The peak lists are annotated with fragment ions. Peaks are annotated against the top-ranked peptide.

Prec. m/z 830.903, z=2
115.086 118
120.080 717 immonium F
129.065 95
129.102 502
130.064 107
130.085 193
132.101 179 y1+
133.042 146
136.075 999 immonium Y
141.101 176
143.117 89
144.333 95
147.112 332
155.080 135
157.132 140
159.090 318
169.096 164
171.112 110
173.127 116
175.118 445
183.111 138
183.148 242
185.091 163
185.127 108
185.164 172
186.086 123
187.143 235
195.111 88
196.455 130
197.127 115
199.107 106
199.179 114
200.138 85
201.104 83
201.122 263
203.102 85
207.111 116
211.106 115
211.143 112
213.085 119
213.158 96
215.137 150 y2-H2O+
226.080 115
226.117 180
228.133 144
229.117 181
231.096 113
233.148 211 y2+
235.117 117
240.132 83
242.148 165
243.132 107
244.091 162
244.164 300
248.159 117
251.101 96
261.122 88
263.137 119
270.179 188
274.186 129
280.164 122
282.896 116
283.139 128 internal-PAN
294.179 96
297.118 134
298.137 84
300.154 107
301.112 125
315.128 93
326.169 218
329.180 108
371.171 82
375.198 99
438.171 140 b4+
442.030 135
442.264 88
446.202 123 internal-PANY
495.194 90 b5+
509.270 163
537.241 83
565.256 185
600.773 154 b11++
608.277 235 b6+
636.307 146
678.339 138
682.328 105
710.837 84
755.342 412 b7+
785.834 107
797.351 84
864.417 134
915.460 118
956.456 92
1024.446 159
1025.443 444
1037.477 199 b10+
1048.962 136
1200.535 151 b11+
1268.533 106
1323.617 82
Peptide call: DGHQGLFPANYVETI
Posterior probability: 0.99
Modifications: none
Formula: C75H109N19O24
Theoretical neutral mass: 1659.7893 Da
Matched intensity: 24%
Bonds covered: 8 of 14
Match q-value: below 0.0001
Source protein: Drebrin (si:dkey-40c11.2, A0A671Y814)
Protein's organism: Sparus aurata

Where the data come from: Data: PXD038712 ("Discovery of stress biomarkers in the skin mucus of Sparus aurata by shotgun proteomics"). In terms of species, the sample is from Sparus aurata. Sample conditions: material: skin mucus; treatment: repeated net-handling. Proteins were cut into peptides with trypsin. The data come from Q Exactive.